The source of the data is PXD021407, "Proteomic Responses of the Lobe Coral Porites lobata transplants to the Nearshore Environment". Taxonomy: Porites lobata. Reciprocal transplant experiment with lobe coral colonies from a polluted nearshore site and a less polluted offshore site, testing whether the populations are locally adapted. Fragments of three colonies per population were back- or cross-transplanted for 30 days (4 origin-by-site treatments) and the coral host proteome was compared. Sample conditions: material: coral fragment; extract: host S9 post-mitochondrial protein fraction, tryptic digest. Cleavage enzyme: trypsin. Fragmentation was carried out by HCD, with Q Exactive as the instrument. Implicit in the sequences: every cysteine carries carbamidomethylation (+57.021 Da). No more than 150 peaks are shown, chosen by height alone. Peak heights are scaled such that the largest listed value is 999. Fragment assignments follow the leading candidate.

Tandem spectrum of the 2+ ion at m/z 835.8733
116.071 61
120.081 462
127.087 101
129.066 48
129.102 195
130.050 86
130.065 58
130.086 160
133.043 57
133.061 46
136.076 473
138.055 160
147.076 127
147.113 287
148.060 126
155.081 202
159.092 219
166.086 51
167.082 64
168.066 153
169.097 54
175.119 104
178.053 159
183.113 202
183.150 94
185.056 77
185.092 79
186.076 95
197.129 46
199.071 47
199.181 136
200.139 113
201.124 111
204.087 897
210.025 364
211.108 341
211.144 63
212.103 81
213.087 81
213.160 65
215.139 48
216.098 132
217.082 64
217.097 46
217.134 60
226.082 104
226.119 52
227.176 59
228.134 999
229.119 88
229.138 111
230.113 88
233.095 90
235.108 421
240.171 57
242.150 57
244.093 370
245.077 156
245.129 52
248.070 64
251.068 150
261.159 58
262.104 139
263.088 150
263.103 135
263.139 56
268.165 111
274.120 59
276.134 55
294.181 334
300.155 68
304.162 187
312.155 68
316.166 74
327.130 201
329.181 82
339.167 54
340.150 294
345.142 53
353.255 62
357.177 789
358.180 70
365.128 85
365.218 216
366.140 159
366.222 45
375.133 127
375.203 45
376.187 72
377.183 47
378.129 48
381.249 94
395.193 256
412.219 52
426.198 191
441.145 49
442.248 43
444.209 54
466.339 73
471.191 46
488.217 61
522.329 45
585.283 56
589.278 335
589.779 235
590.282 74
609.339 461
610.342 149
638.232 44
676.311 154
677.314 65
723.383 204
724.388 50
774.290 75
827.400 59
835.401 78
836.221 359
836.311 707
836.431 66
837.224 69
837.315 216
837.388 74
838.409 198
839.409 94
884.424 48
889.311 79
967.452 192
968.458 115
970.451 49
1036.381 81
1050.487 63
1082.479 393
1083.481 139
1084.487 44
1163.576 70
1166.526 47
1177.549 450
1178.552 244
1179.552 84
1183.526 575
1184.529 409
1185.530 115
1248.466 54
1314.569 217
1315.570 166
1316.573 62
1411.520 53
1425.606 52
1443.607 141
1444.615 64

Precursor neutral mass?
1669.732 Da. Working: subtract the proton mass 1.00728 from the m/z, then multiply by 2.

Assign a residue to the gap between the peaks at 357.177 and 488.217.
Gap 131.040: methionine (M), residue mass 131.040.

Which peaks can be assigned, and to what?
imm F (120.081), y1-H2O (129.102), y1-NH3 (130.086), y1 (147.113), a2 (200.139), b2-NH3 (211.108), b2 (228.134), b2 M+1 (229.138), y2 (294.181), PFA internal (316.166), DNP internal (327.130), a3 (329.181), b3-H2O (339.167), b3-NH3 (340.150), b3 (357.177), b3 M+1 (358.180), y3 (365.218), y3 M+1 (366.222), NEM internal (375.133), b4-NH3 (471.191), b4 (488.217), y5 (609.339), y5 M+1 (610.342), y6 (723.383), y6 M+1 (724.388), y7 (838.409), y7 M+1 (839.409), y8 (967.452), y8 M+1 (968.458), y9 (1082.479), y9 M+1 (1083.481), y9 M+2 (1084.487), y10 (1183.526), y10 M+1 (1184.529), y10 M+2 (1185.530), y11 (1314.569), y11 M+1 (1315.570), y11 M+2 (1316.573), y12-H2O (1425.606), y12 (1443.607), y12 M+1 (1444.615)

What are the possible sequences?
LNEMTDEDNPFAFK
Chance of being right: 99%
Alternative assignments: none close

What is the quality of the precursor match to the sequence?
Calculated m/z: 835.8720; error: +1.6 ppm.

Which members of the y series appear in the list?
y1, y2, y3, y5, y6, y7, y8, y9, y10, y11 and y12.